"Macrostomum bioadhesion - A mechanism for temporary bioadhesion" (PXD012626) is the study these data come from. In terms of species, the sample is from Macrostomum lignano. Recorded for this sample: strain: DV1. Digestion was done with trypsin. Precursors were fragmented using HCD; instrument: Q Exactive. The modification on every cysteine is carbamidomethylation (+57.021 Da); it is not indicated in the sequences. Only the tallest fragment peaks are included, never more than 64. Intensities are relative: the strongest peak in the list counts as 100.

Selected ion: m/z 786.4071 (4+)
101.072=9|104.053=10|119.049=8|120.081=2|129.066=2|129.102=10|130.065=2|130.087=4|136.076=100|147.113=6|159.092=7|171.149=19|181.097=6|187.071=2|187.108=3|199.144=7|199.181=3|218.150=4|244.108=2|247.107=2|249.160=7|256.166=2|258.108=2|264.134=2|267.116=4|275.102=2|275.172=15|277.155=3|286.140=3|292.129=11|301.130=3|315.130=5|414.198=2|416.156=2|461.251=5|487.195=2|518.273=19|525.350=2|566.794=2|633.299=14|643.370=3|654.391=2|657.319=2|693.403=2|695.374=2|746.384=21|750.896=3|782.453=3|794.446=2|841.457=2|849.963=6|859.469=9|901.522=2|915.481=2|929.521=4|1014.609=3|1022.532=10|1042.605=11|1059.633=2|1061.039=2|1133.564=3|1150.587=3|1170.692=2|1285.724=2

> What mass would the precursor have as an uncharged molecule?
Computed: 3141.599 Da. Method: (m/z − 1.00728) × 4.

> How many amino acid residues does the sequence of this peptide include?
27 residues.

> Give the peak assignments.
imm. Q (101.072); imm. M (104.053); imm. F (120.081); internal-GA (129.066); y1-H2O+ (129.102); y1-NH3+ (130.087); imm. Y (136.076); y1+ (147.113); imm. W (159.092); a2+ (171.149); internal-GE (187.071); b2+ (199.144); y2+ (218.150); internal-GW (244.108); internal-YI-CO (249.160); b3+ (256.166); internal-EQ (258.108); internal-YQ-CO (264.134); y3+ (275.172); internal-YI (277.155); internal-VGE (286.140); internal-YQ (292.129); internal-GWG (301.130); internal-GEQ (315.130); internal-VGEQ (414.198); internal-DGWG (416.156); y4+ (461.251); y5+ (518.273); b5+ (525.350); y10-H2O++ (566.794); y6+ (633.299); b11++ (643.370); b6+ (654.391); y7+ (746.384); b7+ (782.453); y8-H2O+ (841.457); b15++ (849.963); y8+ (859.469); a8+ (901.522); b16++ (915.481); b8+ (929.521); a9+ (1014.609); y9+ (1022.532); b9+ (1042.605); b18++ (1061.039); y10-NH3+ (1133.564); y10+ (1150.587); b10+ (1170.692); b11+ (1285.724)

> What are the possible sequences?
VVGLREQFLKDVGEQMYQYILDGWGAK - very high

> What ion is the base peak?
The signal at m/z 136.076 corresponds to imm. Y, namely the immonium ion of tyrosine.